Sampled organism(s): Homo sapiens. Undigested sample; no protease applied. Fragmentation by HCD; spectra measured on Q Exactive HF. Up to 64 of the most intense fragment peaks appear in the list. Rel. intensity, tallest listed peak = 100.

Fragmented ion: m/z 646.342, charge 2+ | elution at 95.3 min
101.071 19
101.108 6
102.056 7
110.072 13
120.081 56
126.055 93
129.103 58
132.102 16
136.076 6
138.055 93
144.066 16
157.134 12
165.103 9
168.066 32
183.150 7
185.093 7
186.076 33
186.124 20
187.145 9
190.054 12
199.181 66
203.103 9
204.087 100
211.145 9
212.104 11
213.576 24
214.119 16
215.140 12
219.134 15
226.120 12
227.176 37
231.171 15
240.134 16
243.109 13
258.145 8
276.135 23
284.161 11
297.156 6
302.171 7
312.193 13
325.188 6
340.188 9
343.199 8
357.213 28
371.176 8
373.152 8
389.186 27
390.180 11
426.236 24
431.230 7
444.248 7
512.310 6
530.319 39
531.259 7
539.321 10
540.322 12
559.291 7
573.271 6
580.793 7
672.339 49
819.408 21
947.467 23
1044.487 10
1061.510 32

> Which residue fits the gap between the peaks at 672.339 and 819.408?
The peaks are 147.069 apart, matching phenylalanine (F) with residue mass 147.068.

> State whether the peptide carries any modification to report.
None.

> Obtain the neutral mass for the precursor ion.
Using (m/z − 1.00728) × 2, the mass is 1290.669 Da.

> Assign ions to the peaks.
132.102 y(1) +L, 231.171 y(2) +V, 258.145 b(2) +KE, 389.186 b(3) +M, 573.271 b(5) +PS, 672.339 b(6) +V, 819.408 b(7) +F, 947.467 b(8) +Q, 1061.510 b(9) +N, 531.259 b(9)^2, 580.793 b(10)^2 +V, 240.134 b(2)-H2O, 371.176 b(3)-H2O, 1044.487 b(9)-NH3, 101.108 a(1), 284.161 int. PSV, 390.180 int. FQN, 431.230 int. PSVF, 559.291 int. PSVFQ, 101.071 Q immonium, 102.056 E immonium, 120.081 F immonium

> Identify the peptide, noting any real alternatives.
KEMPSVFQNVL
Chance of being right: 99%
Other contenders: n/a